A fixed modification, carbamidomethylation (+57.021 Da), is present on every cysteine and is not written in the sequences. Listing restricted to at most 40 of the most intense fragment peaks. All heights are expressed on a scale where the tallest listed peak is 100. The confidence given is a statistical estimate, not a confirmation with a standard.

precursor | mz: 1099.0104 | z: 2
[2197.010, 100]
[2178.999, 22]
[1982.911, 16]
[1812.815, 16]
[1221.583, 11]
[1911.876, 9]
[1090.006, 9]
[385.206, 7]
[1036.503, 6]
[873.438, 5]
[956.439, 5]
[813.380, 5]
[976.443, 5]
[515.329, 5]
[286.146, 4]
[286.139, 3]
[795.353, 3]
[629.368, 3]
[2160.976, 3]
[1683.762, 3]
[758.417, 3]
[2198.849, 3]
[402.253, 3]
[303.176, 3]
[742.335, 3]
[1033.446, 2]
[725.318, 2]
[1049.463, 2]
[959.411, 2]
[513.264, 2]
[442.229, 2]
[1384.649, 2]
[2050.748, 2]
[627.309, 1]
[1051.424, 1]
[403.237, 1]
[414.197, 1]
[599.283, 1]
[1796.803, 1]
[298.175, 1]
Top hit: DVAVGANDAYGQYDENLVQR
Conf.: 99%
Other contenders: nothing close
Modified residues: none; Chemical formula: C93H141N27O35; Mass error: -1.0 ppm; Share of listed intensity explained: 84%; Bond coverage: 16 of 19; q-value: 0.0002; Protein match: FKBP-type peptidyl-prolyl cis-trans isomerase SlyD (slyD, P0A9L1); Precursor neutral mass: 2196.006 Da
Fragment ions: 286.139 -> b3, 286.146 -> y2-NH3, 303.176 -> y2, 385.206 -> b4, 442.229 -> b5, 513.264 -> b6, 515.329 -> y4, 627.309 -> b7, 629.368 -> y5, 725.318 -> b8-NH3, 742.335 -> b8, 758.417 -> y6, 795.353 -> b9-H2O, 813.380 -> b9, 873.438 -> y7, 956.439 -> y17^2+, 959.411 -> b10-NH3, 976.443 -> b10, 1033.446 -> b11, 1036.503 -> y8, 1090.006 -> precursor-H2O^2+, 1221.583 -> y10, 1384.649 -> y11, 1812.815 -> y16, 1911.876 -> y17, 1982.911 -> y18, 2197.010 -> precursor

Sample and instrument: Species listed for the study: Saccharomyces cerevisiae and Escherichia coli str. K-12 substr. W3110. Experimental condition: extract: newly synthesised protein eluate (amino acid-blocked streptavidin beads). Enzymatic digestion was performed using trypsin. Data were collected on Bruker Daltonics timsTOF series.